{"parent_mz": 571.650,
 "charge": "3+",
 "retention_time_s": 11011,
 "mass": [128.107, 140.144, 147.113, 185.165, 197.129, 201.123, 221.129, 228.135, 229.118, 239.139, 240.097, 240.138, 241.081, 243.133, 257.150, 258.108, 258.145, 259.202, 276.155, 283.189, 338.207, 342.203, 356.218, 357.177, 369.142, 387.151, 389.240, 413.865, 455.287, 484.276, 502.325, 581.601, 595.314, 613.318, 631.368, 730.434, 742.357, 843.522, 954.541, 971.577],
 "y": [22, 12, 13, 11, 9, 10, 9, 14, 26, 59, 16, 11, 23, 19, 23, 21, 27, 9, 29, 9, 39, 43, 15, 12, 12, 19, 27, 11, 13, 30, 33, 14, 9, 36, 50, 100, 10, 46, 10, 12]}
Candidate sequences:
1. (+42.01)-LTVQEEQIVELIEK: 90%
Elemental formula: C76H129N17O27
Calculated monoisotopic mass: 1711.9244 Da
Share of listed intensity explained: 87%
Backbone bonds with an ion: 12 of 13
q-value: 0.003
Protein: Kinesin-like protein KIF11 (KIF11, P52732)
Taxon: Homo sapiens
Neutral mass: 1711.928 Da
Assignments: 128.11 [a1+], 147.11 [y1+], 201.12 [TV internal], 228.14 [VQ internal], 229.12 [VE internal], 239.14 [b2-H2O+], 240.10 [QE-H2O internal], 243.13 [EL internal], 257.15 [b2+], 258.11 [QE internal], 258.15 [y2-H2O+], 276.16 [y2+], 338.21 [b3-H2O+], 342.20 [IVE internal], 356.22 [b3+], 357.18 [VQE internal], 369.14 [QEE-H2O internal], 387.15 [QEE internal], 389.24 [y3+], 455.29 [IVEL internal], 484.28 [b4+], 502.33 [y4+], 595.31 [b5-H2O+], 613.32 [b5+], 631.37 [y5+], 730.43 [y6+], 742.36 [b6+], 843.52 [y7+], 954.54 [y8-NH3+], 971.58 [y8+]

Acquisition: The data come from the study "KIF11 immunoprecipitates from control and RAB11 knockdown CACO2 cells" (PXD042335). Taxon: Homo sapiens. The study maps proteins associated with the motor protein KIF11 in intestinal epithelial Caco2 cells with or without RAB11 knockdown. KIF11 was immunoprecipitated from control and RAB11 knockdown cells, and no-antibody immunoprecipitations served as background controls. The digestion used trypsin. Fragmentation by HCD; spectra measured on Q Exactive HF.